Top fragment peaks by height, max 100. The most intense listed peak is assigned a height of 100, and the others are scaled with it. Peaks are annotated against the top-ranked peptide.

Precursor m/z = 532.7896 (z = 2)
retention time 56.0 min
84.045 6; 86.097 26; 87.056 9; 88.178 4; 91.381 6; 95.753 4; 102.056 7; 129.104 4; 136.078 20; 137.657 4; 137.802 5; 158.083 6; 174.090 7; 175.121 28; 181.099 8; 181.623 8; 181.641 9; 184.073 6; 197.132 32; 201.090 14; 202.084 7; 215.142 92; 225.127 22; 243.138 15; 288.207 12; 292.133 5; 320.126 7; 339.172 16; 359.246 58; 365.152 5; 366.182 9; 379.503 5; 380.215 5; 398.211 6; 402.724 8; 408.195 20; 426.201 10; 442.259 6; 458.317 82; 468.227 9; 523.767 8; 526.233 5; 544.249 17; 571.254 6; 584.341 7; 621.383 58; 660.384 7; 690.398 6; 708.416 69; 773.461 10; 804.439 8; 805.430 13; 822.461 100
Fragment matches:
175.121  y1
288.207  y2
359.246  y3
458.317  y4
621.383  y5
708.416  y6
822.461  y7
243.138  b2
690.398  y6-H2O
805.430  y7-NH3
402.724  y7-H2O 2+
225.127  b2-H2O
339.172  b3-H2O
426.201  b4-H2O
102.056  a1
215.142  a2
174.090  NS-CO internal
184.073  NS-H2O internal
202.084  NS internal
365.152  NSY internal
84.045  imm. E-H2O
86.097  imm. L/I
87.056  imm. N
136.078  imm. Y
Putative peptide: ELNSYVALR, probability 99%
Modifications: none
Theoretical neutral mass: 1063.5662 Da
Precursor mass error: -1.5 ppm
Bonds covered: 7 of 8
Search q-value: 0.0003
Neutral mass: 1063.565 Da

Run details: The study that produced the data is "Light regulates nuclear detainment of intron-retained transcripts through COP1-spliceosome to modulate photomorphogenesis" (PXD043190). Sample species: Arabidopsis thaliana. Conditions of this sample: genotype: DCS3 overexpression (HA tag); treatment: immunoprecipitation bait DCS3 (HA tag). Peptides were generated by digestion with trypsin. The peptide ions were fragmented by HCD; the mass spectrometer was Orbitrap Fusion.